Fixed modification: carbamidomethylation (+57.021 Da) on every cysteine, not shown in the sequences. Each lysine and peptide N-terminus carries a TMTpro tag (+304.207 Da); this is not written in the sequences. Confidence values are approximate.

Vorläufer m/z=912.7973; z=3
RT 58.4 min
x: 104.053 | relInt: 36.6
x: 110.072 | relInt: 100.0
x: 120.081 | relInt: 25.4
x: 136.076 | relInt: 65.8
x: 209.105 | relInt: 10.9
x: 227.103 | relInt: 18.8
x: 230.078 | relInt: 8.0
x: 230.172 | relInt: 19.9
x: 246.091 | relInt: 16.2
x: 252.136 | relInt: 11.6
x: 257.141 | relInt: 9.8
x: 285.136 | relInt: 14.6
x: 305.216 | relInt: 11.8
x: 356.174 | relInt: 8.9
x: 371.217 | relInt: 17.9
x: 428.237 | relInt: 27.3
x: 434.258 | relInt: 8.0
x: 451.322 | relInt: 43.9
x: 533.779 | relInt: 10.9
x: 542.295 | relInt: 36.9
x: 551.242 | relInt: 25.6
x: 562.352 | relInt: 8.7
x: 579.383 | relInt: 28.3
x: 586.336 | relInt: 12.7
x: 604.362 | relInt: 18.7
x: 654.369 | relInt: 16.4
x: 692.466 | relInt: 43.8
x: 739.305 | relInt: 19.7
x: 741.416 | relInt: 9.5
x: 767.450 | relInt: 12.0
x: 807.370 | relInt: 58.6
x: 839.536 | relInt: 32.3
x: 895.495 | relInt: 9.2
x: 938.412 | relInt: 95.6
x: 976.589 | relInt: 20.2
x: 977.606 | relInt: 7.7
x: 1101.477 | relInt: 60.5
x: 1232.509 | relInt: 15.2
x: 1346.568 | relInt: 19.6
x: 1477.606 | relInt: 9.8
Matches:
1) EEEDMYMNMVLAHFLQK [0.99]
Explained intensity: 72% | Backbone bonds with an ion: 12 of 16 | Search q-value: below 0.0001 | Protein match: TBC1 domain family member 23 (Tbc1d23, Q8K0F1) | Location: 406-422 | Residues the ladder does not order: E2-D4, V10-A12
Peak identities:
104.053 → immonium M
110.072 → immonium H
120.081 → immonium F
136.076 → immonium Y
209.105 → internal AH
246.091 → internal MN
257.141 → internal HF-CO
285.136 → internal HF
305.216 → intact tag
356.174 → internal AHF
434.258 → b1
451.322 → y1
562.352 → y2-NH3
579.383 → y2
692.466 → y3
807.370 → b4
839.536 → y4
938.412 → b5
976.589 → y5
1101.477 → b6
1232.509 → b7
1346.568 → b8
1477.606 → b9

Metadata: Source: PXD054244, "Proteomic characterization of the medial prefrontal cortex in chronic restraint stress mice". The sample was taken from Mus musculus. Experimental condition: material: medial prefrontal cortex. Proteolysis: trypsin. Mass spectrometer: Orbitrap Fusion Lumos.